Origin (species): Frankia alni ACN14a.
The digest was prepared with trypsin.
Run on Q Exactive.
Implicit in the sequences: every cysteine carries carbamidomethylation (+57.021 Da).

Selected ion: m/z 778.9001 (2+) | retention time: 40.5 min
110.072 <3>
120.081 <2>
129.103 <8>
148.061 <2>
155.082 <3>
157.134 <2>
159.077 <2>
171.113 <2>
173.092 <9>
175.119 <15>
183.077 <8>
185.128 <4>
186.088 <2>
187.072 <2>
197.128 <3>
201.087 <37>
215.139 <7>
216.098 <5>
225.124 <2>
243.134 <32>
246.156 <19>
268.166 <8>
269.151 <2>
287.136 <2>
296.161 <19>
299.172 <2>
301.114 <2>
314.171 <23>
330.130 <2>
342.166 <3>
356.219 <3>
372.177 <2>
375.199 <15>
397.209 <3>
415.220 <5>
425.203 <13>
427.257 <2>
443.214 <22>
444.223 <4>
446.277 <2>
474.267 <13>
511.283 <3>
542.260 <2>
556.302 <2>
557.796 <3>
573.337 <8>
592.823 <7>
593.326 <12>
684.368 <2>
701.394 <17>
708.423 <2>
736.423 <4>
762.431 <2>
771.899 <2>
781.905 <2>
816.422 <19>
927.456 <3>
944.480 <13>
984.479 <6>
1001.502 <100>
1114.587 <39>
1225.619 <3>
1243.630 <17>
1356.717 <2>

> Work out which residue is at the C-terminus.
R = arginine.

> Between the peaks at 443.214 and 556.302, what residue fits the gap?
The residue matching the gap of 113.088 is leucine or isoleucine (L/I), residue mass 113.084.

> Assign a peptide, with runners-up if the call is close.
  EALEIGQDQVVEAR, firm, 99%

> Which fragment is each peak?
157.13 internal AL-28, 171.11 internal IG, 173.09 a2, 175.12 y1, 183.08 b2-18, 185.13 internal AL, 186.09 internal GQ, 201.09 b2, 215.14 internal LE-28, 225.12 internal LE-18, 243.13 internal LE, 246.16 y2, 296.16 b3-18, 299.17 internal IGQ, 301.11 internal GQD, 314.17 b3, 356.22 internal LEI, 375.20 y3, 415.22 a4, 425.20 b4-18, 427.26 internal ALEI, 443.21 b4, 474.27 y4, 556.30 b5, 557.80 y10^2, 573.34 y5, 684.37 y6-17, 701.39 y6, 816.42 y7, 927.46 y8-17, 944.48 y8, 1001.50 y9, 1114.59 y10, 1225.62 y11-18, 1243.63 y11, 1356.72 y12